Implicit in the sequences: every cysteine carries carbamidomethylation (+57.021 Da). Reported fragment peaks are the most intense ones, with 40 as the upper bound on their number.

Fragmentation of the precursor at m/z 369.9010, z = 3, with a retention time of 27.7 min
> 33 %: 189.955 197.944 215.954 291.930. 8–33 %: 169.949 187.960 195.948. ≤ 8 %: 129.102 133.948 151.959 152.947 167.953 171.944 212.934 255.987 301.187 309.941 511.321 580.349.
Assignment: QNIKLPLGPK (0.60); something unlisted (0.40)
Fragment assignments:
* 129.102 = y1-H2O
* 301.187 = y3
* 511.321 = y5
* 580.349 = b5-NH3

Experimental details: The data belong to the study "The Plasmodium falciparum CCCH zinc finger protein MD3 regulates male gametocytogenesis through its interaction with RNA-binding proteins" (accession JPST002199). BioID proximity labelling in gametocytes, streptavidin enrichment of biotinylated proteins, then LC-MS/MS proteomics. Experimental condition: organism: Plasmodium falciparum. Proteins were digested with trypsin. MS/MS fragmentation: HCD.